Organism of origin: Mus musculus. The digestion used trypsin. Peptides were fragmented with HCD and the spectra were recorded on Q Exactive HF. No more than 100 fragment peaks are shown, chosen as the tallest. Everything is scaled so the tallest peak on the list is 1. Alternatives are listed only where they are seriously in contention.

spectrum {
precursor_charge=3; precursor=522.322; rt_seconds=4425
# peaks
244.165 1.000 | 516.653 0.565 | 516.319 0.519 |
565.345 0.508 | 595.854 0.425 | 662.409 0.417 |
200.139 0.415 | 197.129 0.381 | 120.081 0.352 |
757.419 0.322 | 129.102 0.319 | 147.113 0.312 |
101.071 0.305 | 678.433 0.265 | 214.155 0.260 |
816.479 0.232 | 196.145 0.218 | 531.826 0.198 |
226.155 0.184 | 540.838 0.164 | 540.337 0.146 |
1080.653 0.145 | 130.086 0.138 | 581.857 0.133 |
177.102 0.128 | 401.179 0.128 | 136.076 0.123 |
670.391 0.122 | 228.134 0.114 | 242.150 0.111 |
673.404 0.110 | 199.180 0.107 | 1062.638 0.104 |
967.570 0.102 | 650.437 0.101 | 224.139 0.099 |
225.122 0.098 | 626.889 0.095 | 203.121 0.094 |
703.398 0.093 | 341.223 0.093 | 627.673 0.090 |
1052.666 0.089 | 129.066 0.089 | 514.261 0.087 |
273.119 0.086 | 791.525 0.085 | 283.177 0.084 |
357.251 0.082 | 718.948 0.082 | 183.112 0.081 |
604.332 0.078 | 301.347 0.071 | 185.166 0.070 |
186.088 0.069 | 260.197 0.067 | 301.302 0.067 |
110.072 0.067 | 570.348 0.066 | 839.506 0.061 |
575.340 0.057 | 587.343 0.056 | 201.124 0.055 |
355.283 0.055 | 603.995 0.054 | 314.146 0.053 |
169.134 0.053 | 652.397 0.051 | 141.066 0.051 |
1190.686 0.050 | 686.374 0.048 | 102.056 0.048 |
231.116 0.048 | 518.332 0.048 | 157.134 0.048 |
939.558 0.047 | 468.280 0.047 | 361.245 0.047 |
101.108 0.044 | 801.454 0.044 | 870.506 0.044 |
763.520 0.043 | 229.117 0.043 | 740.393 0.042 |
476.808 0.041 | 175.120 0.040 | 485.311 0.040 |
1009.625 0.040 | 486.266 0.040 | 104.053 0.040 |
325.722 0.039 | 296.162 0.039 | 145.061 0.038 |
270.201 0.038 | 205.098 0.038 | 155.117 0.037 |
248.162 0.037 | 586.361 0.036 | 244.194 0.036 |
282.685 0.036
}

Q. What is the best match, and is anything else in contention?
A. QLALRIISGQQLPK 0.99

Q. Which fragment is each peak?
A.
101.07 a1
101.11 Imm-K
129.10 y1-H2O
130.09 y1-NH3
145.06 int. SG
147.11 y1
183.11 int. IS-H2O
186.09 int. GQ
201.12 int. IS
214.16 a2
224.14 b2-H2O
225.12 b2-NH3
226.16 y2-H2O
242.15 b2
244.17 y2
273.12 int. SGQ
282.69 b5-H2O^2
283.18 b5-NH3^2
296.16 b3-NH3
314.15 int. GQQ
357.25 y3
401.18 int. SGQQ
468.28 y4-NH3
485.31 y4
516.32 prec-H2O^3
516.65 prec-NH3^3
531.83 b10-H2O^2
565.35 b5-NH3
570.35 y10^2
595.85 b11-H2O^2
626.89 y11^2
652.40 b12-H2O^2
662.41 y12^2
670.39 y6
678.43 b6-NH3
718.95 y13^2
740.39 y7-NH3
757.42 y7
870.51 y8
1062.64 b10-H2O
1080.65 b10